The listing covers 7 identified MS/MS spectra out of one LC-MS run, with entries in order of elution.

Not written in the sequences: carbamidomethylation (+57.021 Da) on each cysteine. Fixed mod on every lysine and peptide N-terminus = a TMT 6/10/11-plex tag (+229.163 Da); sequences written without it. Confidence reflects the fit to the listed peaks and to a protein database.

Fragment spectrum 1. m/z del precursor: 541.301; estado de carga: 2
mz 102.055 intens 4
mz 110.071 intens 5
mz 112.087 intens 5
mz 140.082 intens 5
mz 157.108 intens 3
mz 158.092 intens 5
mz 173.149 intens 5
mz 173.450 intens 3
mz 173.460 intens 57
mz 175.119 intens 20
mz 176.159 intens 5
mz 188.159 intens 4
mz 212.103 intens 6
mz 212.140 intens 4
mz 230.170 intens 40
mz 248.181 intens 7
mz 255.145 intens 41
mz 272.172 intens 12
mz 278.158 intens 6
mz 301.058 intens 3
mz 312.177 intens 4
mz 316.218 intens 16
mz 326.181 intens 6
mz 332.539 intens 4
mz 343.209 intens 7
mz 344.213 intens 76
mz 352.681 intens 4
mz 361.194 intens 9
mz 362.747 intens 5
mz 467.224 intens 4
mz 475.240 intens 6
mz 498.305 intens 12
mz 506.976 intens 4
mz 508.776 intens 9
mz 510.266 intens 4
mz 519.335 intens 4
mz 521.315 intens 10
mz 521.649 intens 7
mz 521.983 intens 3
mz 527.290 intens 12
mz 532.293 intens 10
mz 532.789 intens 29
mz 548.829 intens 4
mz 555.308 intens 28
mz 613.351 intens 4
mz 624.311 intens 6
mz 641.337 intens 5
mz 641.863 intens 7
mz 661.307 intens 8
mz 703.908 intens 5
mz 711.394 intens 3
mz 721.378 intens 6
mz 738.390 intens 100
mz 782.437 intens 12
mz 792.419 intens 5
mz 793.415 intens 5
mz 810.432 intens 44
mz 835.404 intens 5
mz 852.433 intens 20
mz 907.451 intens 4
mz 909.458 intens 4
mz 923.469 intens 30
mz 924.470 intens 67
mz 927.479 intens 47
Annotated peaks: y1 = 175.119 | y2 = 272.172 | y3 = 343.209 | y5 = 527.290 | y6 = 641.337 | y7 = 738.390 | b1 = 344.213 | b3 = 555.308 | b6 = 810.432 | y1-H2O = 157.108 | y1-NH3 = 158.092 | y2-NH3 = 255.145 | y3-NH3 = 326.181 | y5-NH3 = 510.266 | y6-NH3 = 624.311 | b5-H2O = 721.378 | b6-H2O = 792.419 | a1 = 316.218 | a6 = 782.437 | parent-H2O 2+ = 532.293 | parent-NH3 2+ = 532.789 | internal-PN = 212.103 | internal-PNPSA = 467.224 | Imm-R-NH3 = 112.087 | tag ion = 230.170 | b6-H2O iso1 = 793.415
Top hit: NPNPSAPR - 0.99
Molecular formula: C43[13C]4H77N14[15N]O14
Intensity explained: 56%
Backbone bonds with an ion: 6 of 7

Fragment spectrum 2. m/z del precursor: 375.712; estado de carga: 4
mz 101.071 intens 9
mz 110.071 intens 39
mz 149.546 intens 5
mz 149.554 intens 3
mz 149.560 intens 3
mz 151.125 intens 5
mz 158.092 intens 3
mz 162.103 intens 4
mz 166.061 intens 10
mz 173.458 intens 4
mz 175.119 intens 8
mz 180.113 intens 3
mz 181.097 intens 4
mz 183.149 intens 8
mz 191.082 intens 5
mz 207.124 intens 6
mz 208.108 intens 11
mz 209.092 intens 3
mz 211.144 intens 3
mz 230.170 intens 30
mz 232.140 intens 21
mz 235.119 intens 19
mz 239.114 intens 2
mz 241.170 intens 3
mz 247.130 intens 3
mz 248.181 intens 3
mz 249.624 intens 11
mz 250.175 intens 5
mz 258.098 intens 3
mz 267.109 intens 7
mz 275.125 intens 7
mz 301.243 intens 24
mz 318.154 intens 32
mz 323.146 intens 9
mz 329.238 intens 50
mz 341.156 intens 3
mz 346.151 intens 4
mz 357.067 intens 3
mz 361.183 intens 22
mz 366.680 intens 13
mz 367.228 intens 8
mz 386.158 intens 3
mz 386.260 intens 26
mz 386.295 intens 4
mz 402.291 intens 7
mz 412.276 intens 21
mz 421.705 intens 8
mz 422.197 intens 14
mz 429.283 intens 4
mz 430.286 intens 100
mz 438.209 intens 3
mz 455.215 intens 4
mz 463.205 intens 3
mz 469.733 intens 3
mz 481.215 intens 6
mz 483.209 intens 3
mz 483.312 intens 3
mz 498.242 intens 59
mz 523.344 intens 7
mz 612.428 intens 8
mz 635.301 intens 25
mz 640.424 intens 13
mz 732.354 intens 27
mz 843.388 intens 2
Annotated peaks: y1 = 175.119 | y2 = 232.140 | y3 = 361.183 | y3 2+ = 181.097 | y4 = 498.242 | y4 2+ = 249.624 | y5 = 635.301 | y5 2+ = 318.154 | y6 = 732.354 | y6 2+ = 366.680 | b1 = 329.238 | b2 = 430.286 | b4 = 640.424 | y1-NH3 = 158.092 | y4-NH3 = 481.215 | y7-NH3 = 843.388 | y7-H2O 2+ = 421.705 | y7-NH3 2+ = 422.197 | b2-H2O = 412.276 | a1 = 301.243 | a2 = 402.291 | a4 = 612.428 | internal-PL-CO = 183.149 | internal-PH-CO = 207.124 | internal-PL = 211.144 | internal-PH = 235.119 | internal-HE-CO = 239.114 | internal-HH-CO = 247.130 | internal-HE = 267.109 | internal-HH = 275.125 | Imm-Q = 101.071 | Imm-H = 110.071 | tag ion = 230.170
Top hit: VTPLQPHHEGR - 0.99
Molecular formula: C63[13C]4H107N20[15N]O18
Intensity explained: 80%
Backbone bonds with an ion: 9 of 10

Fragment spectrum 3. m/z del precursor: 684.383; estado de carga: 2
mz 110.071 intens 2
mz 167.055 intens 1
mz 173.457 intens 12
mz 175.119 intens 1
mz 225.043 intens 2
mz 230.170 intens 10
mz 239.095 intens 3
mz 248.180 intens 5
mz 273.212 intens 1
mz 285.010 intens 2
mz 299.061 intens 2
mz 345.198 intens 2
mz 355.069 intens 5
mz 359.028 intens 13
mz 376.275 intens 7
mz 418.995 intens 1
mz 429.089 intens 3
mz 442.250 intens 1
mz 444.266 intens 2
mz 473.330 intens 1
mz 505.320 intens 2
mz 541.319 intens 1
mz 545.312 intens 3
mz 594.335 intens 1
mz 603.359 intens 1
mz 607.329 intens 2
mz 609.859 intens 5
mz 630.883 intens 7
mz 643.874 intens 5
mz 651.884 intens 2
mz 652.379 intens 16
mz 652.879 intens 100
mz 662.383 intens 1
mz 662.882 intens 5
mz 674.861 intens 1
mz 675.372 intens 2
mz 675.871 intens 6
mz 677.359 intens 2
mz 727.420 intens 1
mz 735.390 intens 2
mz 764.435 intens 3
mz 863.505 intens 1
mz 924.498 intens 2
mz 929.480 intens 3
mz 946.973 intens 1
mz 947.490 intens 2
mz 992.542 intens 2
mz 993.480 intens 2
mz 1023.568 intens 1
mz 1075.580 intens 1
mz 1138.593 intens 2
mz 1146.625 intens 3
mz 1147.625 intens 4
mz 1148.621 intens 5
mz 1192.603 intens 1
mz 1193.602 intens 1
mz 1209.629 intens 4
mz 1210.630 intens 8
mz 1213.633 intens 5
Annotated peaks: y1 = 376.275 | y2 = 505.320 | y5 = 924.498 | y6 = 1023.568 | b1 = 345.198 | b2 = 444.266 | b3 = 607.329 | b4 = 735.390 | parent-H2O 2+ = 675.372 | parent-NH3 2+ = 675.871 | tag ion = 230.170
Top hit: DVYQQEK - 0.90
Molecular formula: C55[13C]8H100N12[15N]2O19
Intensity explained: 13%
Backbone bonds with an ion: 6 of 6

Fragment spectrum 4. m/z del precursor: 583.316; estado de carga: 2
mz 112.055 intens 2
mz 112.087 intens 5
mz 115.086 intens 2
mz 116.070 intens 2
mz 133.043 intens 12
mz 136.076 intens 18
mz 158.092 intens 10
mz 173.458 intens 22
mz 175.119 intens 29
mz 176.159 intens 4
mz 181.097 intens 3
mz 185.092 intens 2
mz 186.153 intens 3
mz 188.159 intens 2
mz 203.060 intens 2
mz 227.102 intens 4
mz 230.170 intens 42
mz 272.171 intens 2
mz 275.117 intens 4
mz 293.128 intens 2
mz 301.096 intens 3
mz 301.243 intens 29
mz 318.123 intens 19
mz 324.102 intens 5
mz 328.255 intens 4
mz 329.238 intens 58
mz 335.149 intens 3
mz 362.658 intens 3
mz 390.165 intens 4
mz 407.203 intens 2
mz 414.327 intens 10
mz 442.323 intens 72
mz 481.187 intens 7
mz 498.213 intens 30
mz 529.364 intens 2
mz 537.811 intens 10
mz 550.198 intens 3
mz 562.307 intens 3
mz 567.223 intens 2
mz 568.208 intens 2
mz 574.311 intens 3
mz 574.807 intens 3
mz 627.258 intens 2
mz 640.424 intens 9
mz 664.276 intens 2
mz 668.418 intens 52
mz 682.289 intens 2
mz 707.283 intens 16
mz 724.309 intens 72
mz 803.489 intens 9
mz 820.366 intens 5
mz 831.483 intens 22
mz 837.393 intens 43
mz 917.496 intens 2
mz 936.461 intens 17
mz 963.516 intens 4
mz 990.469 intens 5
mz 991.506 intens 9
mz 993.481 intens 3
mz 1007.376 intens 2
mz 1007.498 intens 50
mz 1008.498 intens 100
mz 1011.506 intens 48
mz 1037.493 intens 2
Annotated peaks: y1 = 175.119 | y2 = 335.149 | y3 = 498.213 | y4 = 627.258 | y5 = 724.309 | y5 2+ = 362.658 | y6 = 837.393 | b1 = 329.238 | b2 = 442.323 | b4 = 668.418 | b5 = 831.483 | b6 = 991.506 | y1-NH3 = 158.092 | y2-NH3 = 318.123 | y3-NH3 = 481.187 | y5-NH3 = 707.283 | y6-NH3 = 820.366 | a1 = 301.243 | a2 = 414.327 | a4 = 640.424 | a5 = 803.489 | a6 = 963.516 | parent-H2O 2+ = 574.311 | parent-NH3 2+ = 574.807 | internal-PE = 227.102 | internal-YC = 324.102 | internal-PEY = 390.165 | internal-PEYC = 550.198 | Imm-R-NH3 = 112.087 | Imm-C(cam) = 133.043 | Imm-Y = 136.076 | tag ion = 230.170
Top hit: VIPEYCR - 0.99
Molecular formula: C49[13C]4H85N12[15N]O14S
Intensity explained: 66%
Backbone bonds with an ion: 6 of 6

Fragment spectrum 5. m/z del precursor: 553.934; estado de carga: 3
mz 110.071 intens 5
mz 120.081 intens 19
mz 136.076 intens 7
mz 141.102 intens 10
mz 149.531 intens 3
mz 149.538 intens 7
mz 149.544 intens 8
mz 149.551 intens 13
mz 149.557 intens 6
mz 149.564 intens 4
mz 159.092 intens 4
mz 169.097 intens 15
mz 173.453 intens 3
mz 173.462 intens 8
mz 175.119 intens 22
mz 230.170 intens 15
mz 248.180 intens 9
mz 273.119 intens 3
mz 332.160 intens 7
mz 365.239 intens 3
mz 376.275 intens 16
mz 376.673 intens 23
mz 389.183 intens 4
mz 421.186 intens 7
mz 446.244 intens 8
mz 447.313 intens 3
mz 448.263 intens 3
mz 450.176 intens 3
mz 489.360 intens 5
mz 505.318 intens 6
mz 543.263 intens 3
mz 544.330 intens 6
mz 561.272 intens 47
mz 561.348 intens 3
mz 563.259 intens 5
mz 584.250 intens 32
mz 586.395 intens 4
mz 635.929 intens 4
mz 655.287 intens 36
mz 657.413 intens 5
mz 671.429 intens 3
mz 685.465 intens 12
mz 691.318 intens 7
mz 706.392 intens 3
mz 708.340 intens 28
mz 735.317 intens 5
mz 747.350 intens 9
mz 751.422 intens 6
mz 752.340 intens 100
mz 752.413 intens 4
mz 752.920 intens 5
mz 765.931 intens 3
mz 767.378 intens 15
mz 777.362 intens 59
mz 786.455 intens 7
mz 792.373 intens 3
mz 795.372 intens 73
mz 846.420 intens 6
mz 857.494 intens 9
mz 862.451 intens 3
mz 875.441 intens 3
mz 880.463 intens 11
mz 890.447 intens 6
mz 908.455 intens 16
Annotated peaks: y1 = 175.119 | y3 = 421.186 | y4 = 584.250 | y5 = 655.287 | y6 = 752.340 | y6 2+ = 376.673 | b2 = 446.244 | b3 = 561.272 | b4 = 708.340 | b5 = 795.372 | b6 = 908.455 | y2-NH3 = 273.119 | y6-NH3 = 735.317 | b3-H2O = 543.263 | b5-H2O = 777.362 | b6-H2O = 890.447 | a5 = 767.378 | a6 = 880.463 | internal-PA-CO = 141.102 | internal-PA = 169.097 | internal-PAY = 332.160 | Imm-F = 120.081 | Imm-Y = 136.076 | tag ion = 230.170
Top hit: SEDFSLPAYMDR - 0.99
Molecular formula: C70[13C]4H111N16[15N]O24S
Intensity explained: 72%
Backbone bonds with an ion: 9 of 11

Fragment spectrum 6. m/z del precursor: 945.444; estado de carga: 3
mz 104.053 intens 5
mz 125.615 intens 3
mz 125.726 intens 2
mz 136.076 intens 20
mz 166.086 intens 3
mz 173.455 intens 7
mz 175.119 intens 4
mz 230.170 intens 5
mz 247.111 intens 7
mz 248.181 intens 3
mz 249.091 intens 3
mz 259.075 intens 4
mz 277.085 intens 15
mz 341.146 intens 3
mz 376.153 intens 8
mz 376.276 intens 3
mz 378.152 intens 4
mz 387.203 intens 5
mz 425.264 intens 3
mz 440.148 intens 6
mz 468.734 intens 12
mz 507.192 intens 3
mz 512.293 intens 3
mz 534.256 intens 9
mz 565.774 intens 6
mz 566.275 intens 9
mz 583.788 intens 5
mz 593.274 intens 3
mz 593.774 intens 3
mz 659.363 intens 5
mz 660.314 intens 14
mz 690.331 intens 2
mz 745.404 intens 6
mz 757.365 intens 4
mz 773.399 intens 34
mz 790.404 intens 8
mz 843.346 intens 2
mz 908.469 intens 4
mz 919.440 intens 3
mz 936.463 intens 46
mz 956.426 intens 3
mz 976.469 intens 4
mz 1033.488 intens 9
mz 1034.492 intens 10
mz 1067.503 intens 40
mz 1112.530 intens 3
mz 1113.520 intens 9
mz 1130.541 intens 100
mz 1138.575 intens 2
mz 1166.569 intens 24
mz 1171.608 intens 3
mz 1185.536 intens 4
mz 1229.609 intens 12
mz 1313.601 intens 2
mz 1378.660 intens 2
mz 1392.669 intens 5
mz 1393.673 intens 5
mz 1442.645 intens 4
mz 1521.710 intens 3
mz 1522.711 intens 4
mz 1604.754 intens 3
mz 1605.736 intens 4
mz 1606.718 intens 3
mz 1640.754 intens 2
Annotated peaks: y1 = 175.119 | y3 = 425.264 | y4 = 512.293 | y5 = 659.363 | y6 = 790.404 | y7 = 919.440 | y8 = 976.469 | y9 = 1033.488 | y10 = 1130.541 | y10 2+ = 565.774 | y11 = 1229.609 | y12 = 1392.669 | y13 = 1521.710 | b4 = 660.314 | b5 = 773.399 | b6 = 936.463 | b7 = 1067.503 | b8 = 1166.569 | b9 = 1313.601 | b10 = 1442.645 | y10-H2O = 1112.530 | y10-NH3 = 1113.520 | y14-CH4SO = 1604.754 | a5 = 745.404 | a6 = 908.469 | a8 = 1138.575 | internal-VM[Oxidation] = 247.111 | internal-M[Oxidation]E-CO = 249.091 | internal-M[Oxidation]E-H2O = 259.075 | internal-M[Oxidation]E = 277.085 | internal-PGGE = 341.146 | internal-VM[Oxidation]E = 376.153 | internal-MVM[Oxidation] = 378.152 | internal-M[Oxidation]EY = 440.148 | internal-MVM[Oxidation]E = 507.192 | Imm-M = 104.053 | Imm-Y = 136.076 | tag ion = 230.170 | y10 2+ iso1 = 566.275 | y9 iso1 = 1034.492 | y12 iso1 = 1393.673 | y13 iso1 = 1522.711
Top hit: DNSNLYMVM[Oxidation]EYVPGGEMFSHLR - 0.99
Molecular formula: C121[13C]4H189N30[15N]O38S3
Intensity explained: 84%
Backbone bonds with an ion: 17 of 21

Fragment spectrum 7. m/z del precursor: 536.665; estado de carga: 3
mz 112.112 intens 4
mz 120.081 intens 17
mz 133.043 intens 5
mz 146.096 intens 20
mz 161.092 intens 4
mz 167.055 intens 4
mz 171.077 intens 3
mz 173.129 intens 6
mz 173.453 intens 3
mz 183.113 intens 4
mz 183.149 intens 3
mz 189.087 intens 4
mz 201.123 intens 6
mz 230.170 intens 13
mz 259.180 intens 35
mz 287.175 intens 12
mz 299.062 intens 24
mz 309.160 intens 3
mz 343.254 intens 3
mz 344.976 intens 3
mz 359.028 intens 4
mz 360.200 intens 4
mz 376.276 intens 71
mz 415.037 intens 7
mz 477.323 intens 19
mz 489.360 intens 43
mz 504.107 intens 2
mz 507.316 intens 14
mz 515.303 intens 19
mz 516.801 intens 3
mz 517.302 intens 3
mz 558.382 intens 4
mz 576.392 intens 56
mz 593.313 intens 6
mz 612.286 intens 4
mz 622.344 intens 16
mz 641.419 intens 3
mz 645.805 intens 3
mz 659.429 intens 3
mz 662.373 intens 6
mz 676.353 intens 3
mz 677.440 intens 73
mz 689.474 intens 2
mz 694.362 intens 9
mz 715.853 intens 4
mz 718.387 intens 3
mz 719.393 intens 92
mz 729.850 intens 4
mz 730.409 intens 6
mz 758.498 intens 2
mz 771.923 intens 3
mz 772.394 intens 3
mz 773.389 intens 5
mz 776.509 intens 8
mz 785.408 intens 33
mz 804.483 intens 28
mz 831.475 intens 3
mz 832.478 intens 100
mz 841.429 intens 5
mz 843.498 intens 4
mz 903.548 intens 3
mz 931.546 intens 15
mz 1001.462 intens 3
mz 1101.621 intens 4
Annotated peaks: y1 = 376.276 | y2 = 489.360 | y3 = 576.392 | y4 = 677.440 | y5 = 776.509 | b1 = 343.254 | b3 = 515.303 | b4 = 662.373 | b5 = 719.393 | b6 = 832.478 | b7 = 931.546 | y3-H2O = 558.382 | y4-H2O = 659.429 | y5-H2O = 758.498 | b9-H2O = 1101.621 | a6 = 804.483 | a7 = 903.548 | internal-TS-CO = 161.092 | internal-TS-H2O = 171.077 | internal-VT-CO = 173.129 | internal-VT-H2O = 183.113 | internal-TS = 189.087 | internal-VT = 201.123 | Imm-F = 120.081 | tag ion = 230.170
Top hit: IGDFGLVTSLK - 0.99
Molecular formula: C69[13C]8H128N14[15N]2O20
Intensity explained: 67%
Backbone bonds with an ion: 9 of 10

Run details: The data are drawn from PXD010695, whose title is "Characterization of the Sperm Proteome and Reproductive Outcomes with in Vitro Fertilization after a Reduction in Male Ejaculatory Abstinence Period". Source species: Homo sapiens. Protein cleavage by trypsin. The instrument was Orbitrap Fusion, and the fragmentation method was HCD.